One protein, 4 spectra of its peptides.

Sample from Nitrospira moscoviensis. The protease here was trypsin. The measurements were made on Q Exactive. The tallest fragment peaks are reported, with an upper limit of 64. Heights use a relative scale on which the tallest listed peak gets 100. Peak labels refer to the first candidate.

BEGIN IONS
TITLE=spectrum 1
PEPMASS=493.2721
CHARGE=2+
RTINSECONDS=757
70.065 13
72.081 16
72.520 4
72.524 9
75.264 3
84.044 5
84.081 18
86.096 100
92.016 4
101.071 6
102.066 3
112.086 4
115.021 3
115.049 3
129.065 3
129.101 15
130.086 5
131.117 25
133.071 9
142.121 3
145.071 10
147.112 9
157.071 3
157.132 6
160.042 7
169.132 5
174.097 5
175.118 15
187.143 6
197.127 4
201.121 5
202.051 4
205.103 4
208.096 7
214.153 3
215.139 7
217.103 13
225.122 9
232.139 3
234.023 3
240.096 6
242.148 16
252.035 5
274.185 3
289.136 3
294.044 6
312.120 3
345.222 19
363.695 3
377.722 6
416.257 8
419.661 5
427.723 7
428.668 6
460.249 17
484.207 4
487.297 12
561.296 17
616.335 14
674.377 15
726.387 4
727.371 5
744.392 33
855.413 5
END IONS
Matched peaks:
- y1, 175.118
- y2, 274.185
- y3, 345.222
- y4, 416.257
- y5, 487.297
- y6, 616.335
- y7, 744.392
- b2, 242.148
- y7-H2O, 726.387
- y7-NH3, 727.371
- y7-H2O^2+, 363.695
- y8-H2O^2+, 427.723
- b2-NH3, 225.122
- a2, 214.153
- Imm-V, 72.081
- Imm-E-H2O, 84.044
- Imm-L/I, 86.096
- Imm-Q, 101.071
- Imm-R-NH3, 112.086
Peptide: LQQEAAAVR
P(correct): 99%

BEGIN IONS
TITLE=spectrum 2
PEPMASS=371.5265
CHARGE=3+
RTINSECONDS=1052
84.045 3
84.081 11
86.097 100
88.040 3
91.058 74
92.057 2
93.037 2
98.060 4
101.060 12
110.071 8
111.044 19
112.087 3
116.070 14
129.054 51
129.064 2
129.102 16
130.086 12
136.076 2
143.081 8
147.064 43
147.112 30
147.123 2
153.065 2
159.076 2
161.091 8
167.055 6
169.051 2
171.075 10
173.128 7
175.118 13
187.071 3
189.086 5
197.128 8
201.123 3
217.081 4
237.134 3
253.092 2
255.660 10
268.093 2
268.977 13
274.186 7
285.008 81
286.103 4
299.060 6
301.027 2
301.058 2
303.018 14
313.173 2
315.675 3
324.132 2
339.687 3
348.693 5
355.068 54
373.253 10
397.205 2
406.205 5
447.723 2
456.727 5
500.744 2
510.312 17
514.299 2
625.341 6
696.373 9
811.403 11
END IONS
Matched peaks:
- y1, 175.118
- y2, 274.186
- y3, 373.253
- y4, 510.312
- y4^2+, 255.660
- y5, 625.341
- y5^2+, 313.173
- y6, 696.373
- y6^2+, 348.693
- y7, 811.403
- y7^2+, 406.205
- y8^2+, 456.727
- b2, 201.123
- y6-H2O^2+, 339.687
- y8-H2O^2+, 447.723
- a2, 173.128
- ADH internal, 324.132
- Imm-L/I, 86.097
- Imm-D, 88.040
- Imm-H, 110.071
- Imm-R-NH3, 112.087
Peptide: ISTDADHVVR
P(correct): 99%

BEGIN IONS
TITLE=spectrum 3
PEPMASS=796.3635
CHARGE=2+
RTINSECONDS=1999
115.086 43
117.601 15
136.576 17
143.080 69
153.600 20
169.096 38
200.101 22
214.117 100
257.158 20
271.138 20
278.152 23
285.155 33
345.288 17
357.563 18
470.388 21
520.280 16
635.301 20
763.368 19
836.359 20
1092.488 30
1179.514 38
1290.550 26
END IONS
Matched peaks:
- y2, 278.152
- y4, 520.280
- y5, 635.301
- y6, 763.368
- y9, 1092.488
- y10, 1179.514
- b2, 143.080
- b3, 214.117
- b4, 285.155
- y11-NH3, 1290.550
- a2, 115.086
- a4, 257.158
- AQ internal, 200.101
- AAQ internal, 271.138
Peptide: AAAAQSAEEQDELMK
P(correct): 99%

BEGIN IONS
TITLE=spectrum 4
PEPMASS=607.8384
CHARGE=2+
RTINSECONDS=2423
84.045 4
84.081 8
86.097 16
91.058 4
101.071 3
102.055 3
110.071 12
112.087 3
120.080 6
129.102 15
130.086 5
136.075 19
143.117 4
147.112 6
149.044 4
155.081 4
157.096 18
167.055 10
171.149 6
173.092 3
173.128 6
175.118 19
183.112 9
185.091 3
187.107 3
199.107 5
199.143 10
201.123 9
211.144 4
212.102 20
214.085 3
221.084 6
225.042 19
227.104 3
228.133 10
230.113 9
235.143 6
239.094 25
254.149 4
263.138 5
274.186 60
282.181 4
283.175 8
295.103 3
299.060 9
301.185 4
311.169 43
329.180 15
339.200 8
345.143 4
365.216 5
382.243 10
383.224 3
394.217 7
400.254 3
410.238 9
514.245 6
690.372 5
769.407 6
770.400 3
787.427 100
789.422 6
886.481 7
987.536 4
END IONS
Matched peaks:
- y1, 175.118
- y2, 274.186
- y6, 690.372
- y7, 787.427
- y7^2+, 394.217
- y9, 987.536
- b2, 157.096
- b3, 228.133
- b4, 329.180
- y7-NH3, 770.400
- b4-H2O, 311.169
- b5-H2O, 410.238
- a2, 129.102
- a4, 301.185
- AT-H2O internal, 155.081
- AT internal, 173.092
- TV-CO internal, 173.128
- TV-H2O internal, 183.112
- PT internal, 199.107
- TV internal, 201.123
- GAT-H2O internal, 212.102
- GAT internal, 230.113
- PTTVD internal, 514.245
- Imm-R-NH3, 112.087
Peptide: VGATVPTTVDVR
P(correct): 99%

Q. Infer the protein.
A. Putative transmembrane signal transduction receptor and sigma-54 dependent response regulator (NITMOv2_0792, A0A0K2G9E2).

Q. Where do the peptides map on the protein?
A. ISTDADHVVR (138-147), LQQEAAAVR (359-367), AAAAQSAEEQDELMK (389-403), VGATVPTTVDVR (587-598).

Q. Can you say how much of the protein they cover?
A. 5% of the protein: 46 of 846 residues.